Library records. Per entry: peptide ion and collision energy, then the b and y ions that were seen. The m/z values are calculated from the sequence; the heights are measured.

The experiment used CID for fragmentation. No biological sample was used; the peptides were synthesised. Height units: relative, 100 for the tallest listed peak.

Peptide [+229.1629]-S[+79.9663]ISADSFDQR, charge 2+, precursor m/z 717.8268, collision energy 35
pk 303.178 100 (y2+)
pk 384.170 4 (y6++)
pk 397.169 9 (b1+)
pk 418.204 2 (y3+)
pk 510.253 2 (b2+)
pk 519.746 2 (y9++)
pk 565.273 2 (y4+)
pk 597.285 3 (b3+)
pk 652.305 81 (y5+)
pk 767.332 8 (y6+)
pk 783.349 47 (b5+)
pk 838.369 12 (y7+)
pk 870.381 2 (b6+)
pk 925.401 16 (y8+)
pk 1017.449 3 (b7+)
pk 1038.485 17 (y9+)
pk 1132.476 71 (b8+)
pk 1260.535 7 (b9+)

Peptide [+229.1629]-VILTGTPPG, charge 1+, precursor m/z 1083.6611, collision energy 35
pk 329.239 1 (b1+)
pk 442.323 4 (b2+)
pk 555.407 6 (b3+)
pk 656.454 7 (b4+)
pk 713.476 11 (b5+)
pk 814.524 100 (b6+)

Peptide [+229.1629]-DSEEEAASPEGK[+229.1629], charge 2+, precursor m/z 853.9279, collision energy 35
pk 345.197 25 (b1+)
pk 376.276 6 (y1+)
pk 432.229 5 (b2+)
pk 433.297 50 (y2+)
pk 561.272 22 (b3+)
pk 562.340 9 (y3+)
pk 638.317 3 (y10++)
pk 659.393 100 (y4+)
pk 690.314 27 (b4+)
pk 746.425 56 (y5+)
pk 817.462 33 (y6+)
pk 819.357 47 (b5+)
pk 888.499 35 (y7+)
pk 890.394 37 (b6+)
pk 961.431 49 (b7+)
pk 1017.541 19 (y8+)
pk 1048.463 54 (b8+)
pk 1145.516 1 (b9+)
pk 1146.584 14 (y9+)
pk 1274.559 25 (b10+)
pk 1275.627 22 (y10+)
pk 1331.580 4 (b11+)
pk 1362.659 30 (y11+)

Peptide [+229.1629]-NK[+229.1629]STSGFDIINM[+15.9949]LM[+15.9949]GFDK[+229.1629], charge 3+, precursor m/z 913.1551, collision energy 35
pk 344.213 1 (b1+)
pk 376.276 15 (y1+)
pk 445.279 1 (b4++)
pk 488.795 2 (b5++)
pk 491.303 9 (y2+)
pk 517.306 3 (b6++)
pk 551.777 1 (y7++)
pk 590.840 2 (b7++)
pk 608.799 3 (y8++)
pk 638.371 5 (y3+)
pk 648.353 41 (b8++)
pk 665.341 1 (y9++)
pk 695.393 28 (y4+)
pk 701.471 1 (b2+)
pk 704.895 19 (b9++)
pk 721.883 15 (y10++)
pk 761.438 34 (b10++)
pk 779.396 6 (y11++)
pk 788.503 1 (b3+)
pk 818.459 34 (b11++)
pk 842.428 15 (y5+)
pk 852.931 1 (y12++)
pk 881.441 15 (y13++)
pk 889.551 2 (b4+)
pk 891.977 100 (b12++)
pk 948.519 21 (b13++)
pk 955.512 9 (y6+)
pk 975.481 1 (y15++)
pk 976.583 2 (b5+)
pk 1018.997 3 (y16++)
pk 1022.036 18 (b14++)
pk 1033.604 1 (b6+)
pk 1050.547 4 (b15++)
pk 1102.547 4 (y7+)
pk 1124.081 7 (b16++)
pk 1180.673 3 (b7+)
pk 1181.595 14 (b17++)
pk 1197.626 1 (y17++)
pk 1216.590 10 (y8+)
pk 1295.700 5 (b8+)
pk 1329.674 3 (y9+)
pk 1408.784 5 (b9+)
pk 1442.758 3 (y10+)
pk 1521.868 7 (b10+)
pk 1635.911 2 (b11+)

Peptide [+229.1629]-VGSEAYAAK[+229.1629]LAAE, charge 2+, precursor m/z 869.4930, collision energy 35
pk 329.239 4 (b1+)
pk 386.260 2 (b2+)
pk 473.292 4 (b3+)
pk 602.335 13 (b4+)
pk 668.387 57 (b9++)
pk 673.372 14 (b5+)
pk 724.929 61 (b10++)
pk 760.477 100 (y5+)
pk 795.966 63 (b12++)
pk 831.514 10 (y6+)
pk 836.435 19 (b6+)
pk 902.551 10 (y7+)
pk 907.472 10 (b7+)
pk 978.509 8 (b8+)
pk 1065.614 9 (y8+)
pk 1136.651 12 (y9+)
pk 1265.694 4 (y10+)
pk 1335.767 2 (b9+)
pk 1352.726 2 (y11+)
pk 1409.747 11 (y12+)

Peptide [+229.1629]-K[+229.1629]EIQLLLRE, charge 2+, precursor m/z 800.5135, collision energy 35
pk 304.162 4 (y2+)
pk 386.240 1 (y6++)
pk 417.246 8 (y3+)
pk 442.782 2 (y7++)
pk 479.310 39 (b4++)
pk 507.303 4 (y8++)
pk 530.330 11 (y4+)
pk 535.852 63 (b5++)
pk 587.428 28 (b1+)
pk 592.394 65 (b6++)
pk 643.414 16 (y5+)
pk 648.936 34 (b7++)
pk 716.471 35 (b2+)
pk 726.987 100 (b8++)
pk 771.472 26 (y6+)
pk 829.555 10 (b3+)
pk 884.556 35 (y7+)
pk 957.613 18 (b4+)
pk 1013.599 24 (y8+)
pk 1070.697 17 (b5+)
pk 1183.781 17 (b6+)
pk 1296.865 9 (b7+)

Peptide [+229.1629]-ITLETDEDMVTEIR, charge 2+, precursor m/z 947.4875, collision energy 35
pk 288.203 11 (y2+)
pk 343.254 20 (b1+)
pk 417.246 2 (y3+)
pk 444.302 18 (b2+)
pk 518.293 5 (y4+)
pk 557.386 16 (b3+)
pk 617.362 6 (y5+)
pk 686.429 38 (b4+)
pk 725.840 1 (y12++)
pk 748.402 100 (y6+)
pk 776.364 2 (y13++)
pk 787.476 13 (b5+)
pk 863.429 14 (y7+)
pk 902.503 62 (b6+)
pk 992.472 55 (y8+)
pk 1031.546 16 (b7+)
pk 1107.499 15 (y9+)
pk 1146.573 87 (b8+)
pk 1208.546 40 (y10+)
pk 1277.613 16 (b9+)
pk 1337.589 22 (y11+)
pk 1376.682 15 (b10+)
pk 1450.673 17 (y12+)
pk 1477.729 4 (b11+)
pk 1551.721 46 (y13+)
pk 1606.772 16 (b12+)
pk 1719.856 7 (b13+)

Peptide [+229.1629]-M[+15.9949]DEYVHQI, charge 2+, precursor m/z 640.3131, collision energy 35
pk 248.648 2 (y4++)
pk 260.160 4 (y2+)
pk 397.219 13 (y3+)
pk 452.214 4 (y7++)
pk 492.233 6 (b2+)
pk 496.288 4 (y4+)
pk 510.737 36 (b6++)
pk 574.766 100 (b7++)
pk 621.275 7 (b3+)
pk 659.351 3 (y5+)
pk 784.339 6 (b4+)
pk 788.394 5 (y6+)
pk 883.407 28 (b5+)
pk 903.421 1 (y7+)
pk 1020.466 19 (b6+)

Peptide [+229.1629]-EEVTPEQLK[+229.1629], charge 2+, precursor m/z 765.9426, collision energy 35
pk 359.213 15 (b1+)
pk 376.276 22 (y1+)
pk 488.255 49 (b2+)
pk 489.360 16 (y2+)
pk 586.840 3 (y8++)
pk 587.324 42 (b3+)
pk 617.418 21 (y3+)
pk 688.371 67 (b4+)
pk 746.461 4 (y4+)
pk 843.514 100 (y5+)
pk 914.467 16 (b6+)
pk 944.561 50 (y6+)
pk 1042.525 16 (b7+)
pk 1043.630 32 (y7+)
pk 1155.609 17 (b8+)
pk 1172.672 18 (y8+)

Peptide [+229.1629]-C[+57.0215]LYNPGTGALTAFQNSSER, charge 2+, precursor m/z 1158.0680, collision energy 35
pk 390.201 21 (b1+)
pk 391.194 5 (y3+)
pk 478.226 2 (y4+)
pk 503.285 20 (b2+)
pk 592.269 4 (y5+)
pk 666.348 34 (b3+)
pk 720.327 8 (y6+)
pk 768.376 1 (y15++)
pk 780.391 100 (b4+)
pk 867.396 15 (y7+)
pk 877.444 5 (b5+)
pk 934.465 7 (b6+)
pk 938.433 16 (y8+)
pk 963.471 1 (y18++)
pk 1035.513 10 (b7+)
pk 1039.480 20 (y9+)
pk 1092.535 8 (b8+)
pk 1163.572 5 (b9+)
pk 1223.601 6 (y11+)
pk 1276.656 14 (b10+)
pk 1280.623 19 (y12+)
pk 1377.703 8 (b11+)
pk 1381.671 8 (y13+)
pk 1438.692 12 (y14+)
pk 1448.740 6 (b12+)
pk 1535.745 88 (y15+)
pk 1595.809 6 (b13+)
pk 1649.788 21 (y16+)
pk 1723.868 4 (b14+)
pk 1812.851 10 (y17+)
pk 1837.910 2 (b15+)
pk 1925.935 6 (y18+)

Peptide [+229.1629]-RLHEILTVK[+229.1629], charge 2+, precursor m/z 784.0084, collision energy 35
pk 345.242 4 (y4++)
pk 376.276 100 (y1+)
pk 383.232 1 (b4++)
pk 386.271 28 (b1+)
pk 401.784 2 (y5++)
pk 439.774 10 (b5++)
pk 466.305 2 (y6++)
pk 475.344 22 (y2+)
pk 496.316 4 (b6++)
pk 499.355 13 (b2+)
pk 534.834 3 (y7++)
pk 546.840 11 (b7++)
pk 576.392 48 (y3+)
pk 591.376 12 (y8++)
pk 596.374 7 (b8++)
pk 636.414 23 (b3+)
pk 689.476 47 (y4+)
pk 765.457 89 (b4+)
pk 802.560 63 (y5+)
pk 878.541 21 (b5+)
pk 931.603 24 (y6+)
pk 991.625 32 (b6+)
pk 1068.661 31 (y7+)
pk 1092.673 12 (b7+)
pk 1181.745 49 (y8+)
pk 1191.741 53 (b8+)

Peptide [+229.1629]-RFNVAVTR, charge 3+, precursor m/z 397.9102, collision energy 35
pk 175.119 32 (y1+)
pk 188.121 2 (y3++)
pk 193.639 14 (b1++)
pk 267.173 2 (b2++)
pk 276.167 35 (y2+)
pk 324.195 1 (b3++)
pk 330.195 3 (y6++)
pk 373.729 14 (b4++)
pk 375.235 67 (y3+)
pk 386.271 8 (b1+)
pk 409.248 75 (b5++)
pk 446.272 100 (y4+)
pk 458.782 93 (b6++)
pk 509.306 39 (b7++)
pk 533.340 7 (b2+)
pk 545.341 16 (y5+)
pk 647.383 2 (b3+)
pk 659.383 6 (y6+)
pk 746.451 2 (b4+)
pk 806.452 4 (y7+)
pk 817.488 10 (b5+)
pk 916.557 3 (b6+)

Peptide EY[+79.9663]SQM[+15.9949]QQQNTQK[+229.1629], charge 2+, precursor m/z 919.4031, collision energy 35
pk 373.080 9 (b2+)
pk 376.276 53 (y1+)
pk 460.112 2 (b3+)
pk 488.275 5 (y6++)
pk 504.334 33 (y2+)
pk 552.304 7 (y7++)
pk 588.170 5 (b4+)
pk 605.382 61 (y3+)
pk 625.822 7 (y8++)
pk 689.851 14 (y9++)
pk 719.425 99 (y4+)
pk 733.367 73 (y10++)
pk 735.206 14 (b5+)
pk 847.484 100 (y5+)
pk 854.882 15 (y11++)
pk 863.264 26 (b6+)
pk 975.542 75 (y6+)
pk 991.323 8 (b7+)
pk 1103.601 40 (y7+)
pk 1119.381 19 (b8+)
pk 1233.424 10 (b9+)
pk 1250.636 33 (y8+)
pk 1334.472 4 (b10+)
pk 1378.695 5 (y9+)
pk 1462.530 15 (b11+)

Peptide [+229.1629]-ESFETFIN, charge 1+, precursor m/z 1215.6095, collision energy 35
pk 359.213 2 (b1+)
pk 446.245 2 (b2+)
pk 593.313 5 (b3+)
pk 722.356 18 (b4+)
pk 823.404 18 (b5+)
pk 970.472 55 (b6+)
pk 1083.556 100 (b7+)